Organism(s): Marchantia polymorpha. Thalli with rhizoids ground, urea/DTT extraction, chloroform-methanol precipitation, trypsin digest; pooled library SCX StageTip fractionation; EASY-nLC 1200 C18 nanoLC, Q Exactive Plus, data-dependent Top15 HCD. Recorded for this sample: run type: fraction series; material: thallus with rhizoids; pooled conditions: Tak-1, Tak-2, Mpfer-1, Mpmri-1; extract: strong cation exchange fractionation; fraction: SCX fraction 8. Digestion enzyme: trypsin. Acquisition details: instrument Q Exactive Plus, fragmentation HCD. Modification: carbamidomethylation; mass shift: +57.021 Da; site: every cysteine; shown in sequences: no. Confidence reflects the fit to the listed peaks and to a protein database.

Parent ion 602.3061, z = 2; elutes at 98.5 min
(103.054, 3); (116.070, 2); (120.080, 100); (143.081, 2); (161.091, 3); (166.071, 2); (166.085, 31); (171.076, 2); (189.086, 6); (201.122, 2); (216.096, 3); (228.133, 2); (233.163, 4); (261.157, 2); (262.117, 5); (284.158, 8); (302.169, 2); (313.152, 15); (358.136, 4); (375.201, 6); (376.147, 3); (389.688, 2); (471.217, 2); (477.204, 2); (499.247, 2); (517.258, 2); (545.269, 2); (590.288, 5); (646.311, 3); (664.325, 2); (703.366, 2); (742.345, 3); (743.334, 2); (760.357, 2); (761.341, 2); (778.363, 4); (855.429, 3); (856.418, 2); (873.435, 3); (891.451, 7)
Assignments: Imm-F 120.08, a2 161.09, y1 166.09, b2-H2O 171.08, b2 189.09, internal LS 201.12, internal SQ 216.10, internal NL 228.13, internal LF-CO 233.16, internal LF 261.16, internal FN 262.12, b3-H2O 284.16, b3 302.17, y2 313.15, internal FNL 375.20, internal SQFN 477.20, b5-H2O 499.25, b5 517.26, b6-H2O 646.31, b6 664.33, b7-H2O 760.36, b7-NH3 761.34, b7 778.36, b8-H2O 873.44, b8 891.45
Possible identities:
  STLSQFNLFF, probability 99%
Bond coverage: 7 of 9
Protein match: Expp1 protein (AXG93_4620s1530, A0A176VWZ5)